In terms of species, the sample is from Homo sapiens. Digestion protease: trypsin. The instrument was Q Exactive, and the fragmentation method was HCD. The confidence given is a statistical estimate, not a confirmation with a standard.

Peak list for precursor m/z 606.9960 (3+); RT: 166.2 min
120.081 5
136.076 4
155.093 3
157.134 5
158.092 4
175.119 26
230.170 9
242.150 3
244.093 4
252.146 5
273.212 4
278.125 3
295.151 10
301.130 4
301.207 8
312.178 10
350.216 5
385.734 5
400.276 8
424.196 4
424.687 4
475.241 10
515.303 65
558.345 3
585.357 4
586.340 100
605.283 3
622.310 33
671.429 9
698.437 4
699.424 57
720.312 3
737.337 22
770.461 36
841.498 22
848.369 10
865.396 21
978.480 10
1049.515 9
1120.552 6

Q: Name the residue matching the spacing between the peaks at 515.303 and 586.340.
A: Gap of 71.037 observed, consistent with residue mass 71.037 for alanine (A).

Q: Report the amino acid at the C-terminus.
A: R = arginine.

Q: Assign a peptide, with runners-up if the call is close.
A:
  [TMT6plex]-AVDALAALQDFYHR	confident

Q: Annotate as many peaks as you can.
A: 586.34 = b4, 515.30 = b3, 699.42 = b5, 770.46 = b6, 622.31 = y4, 175.12 = y1, 737.34 = y5, 841.50 = b7, 865.40 = y6, 295.15 = y2-NH3, 978.48 = y7, 312.18 = y2, 475.24 = y3, 848.37 = y6-NH3, 230.17 = cleaved tag, 671.43 = a5, 1049.52 = y8, 301.21 = b1, 400.28 = b2, 1120.55 = y9, 120.08 = imm. F, 301.13 = internal YH, 244.09 = internal QD, 136.08 = imm. Y, 424.69 = y6-NH3++, 424.20 = y6-H2O++, 158.09 = y1-NH3, 273.21 = a1, 242.15 = internal LQ, 558.35 = a4, 605.28 = y4-NH3, 720.31 = y5-NH3

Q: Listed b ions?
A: b1, b2, b3, b4, b5, b6 and b7.

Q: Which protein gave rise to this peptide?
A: ATP-dependent RNA helicase DHX58 (DHX58, Q96C10), residues 299 to 312.